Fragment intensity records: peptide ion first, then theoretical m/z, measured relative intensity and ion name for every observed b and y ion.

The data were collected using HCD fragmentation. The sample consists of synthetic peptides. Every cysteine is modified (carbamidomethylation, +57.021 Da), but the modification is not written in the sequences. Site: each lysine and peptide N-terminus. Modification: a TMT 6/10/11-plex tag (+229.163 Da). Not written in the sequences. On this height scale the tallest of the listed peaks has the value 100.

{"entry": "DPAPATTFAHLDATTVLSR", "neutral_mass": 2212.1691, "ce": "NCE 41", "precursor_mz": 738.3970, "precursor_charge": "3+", "productMz": [175.119,262.151,345.197,375.235,442.250,474.303,513.287,556.807,575.351,610.340,619.822,676.399,681.377,733.878,747.436,769.396,782.425,862.463,883.472,975.547,1030.541,1101.578,1112.606,1183.643], "intensity": [37,10,90,10,15,5,100,4,5,3,3,7,21,4,34,1,10,31,13,24,8,9,7,4], "assignment": ["y1","y2","b1","y3","b2","y4","b3","y10^2","y5","b4","b10^2","y6","b5","b12^2","y7","b13^2","b6","y8","b7","y9","b8","b9","y10","y11"]}

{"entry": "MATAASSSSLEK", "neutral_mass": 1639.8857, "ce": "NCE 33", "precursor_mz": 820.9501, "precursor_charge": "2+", "productMz": [361.211,376.276,432.248,505.318,533.295,604.333,675.370,705.434,762.402,792.466,879.498,936.466,966.531,1037.568,1108.605,1209.652,1265.625,1280.690], "intensity": [61,100,43,31,45,41,34,14,23,28,19,13,37,37,22,27,28,32], "assignment": ["b1","y1","b2","y2","b3","b4","b5","y4","b6","y5","y6","b8","y7","y8","y9","y10","b11","y11"]}

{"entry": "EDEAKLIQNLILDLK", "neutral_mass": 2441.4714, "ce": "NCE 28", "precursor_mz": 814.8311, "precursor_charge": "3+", "productMz": [359.213,376.276,474.240,489.360,516.292,572.834,603.282,604.387,629.376,693.406,717.471,750.427,806.969,830.555,863.511,920.053,943.639,977.567,985.127,1034.109,1057.682,1185.740], "intensity": [4,20,14,50,15,20,5,28,50,37,50,39,100,35,71,21,8,40,13,4,10,8], "assignment": ["b1","y1","b2","y2","b5^2","b6^2","b3","y3","b7^2","b8^2","y4","b9^2","b10^2","y5","b11^2","b12^2","y6","b13^2","y13^2","b14^2","y7","y8"]}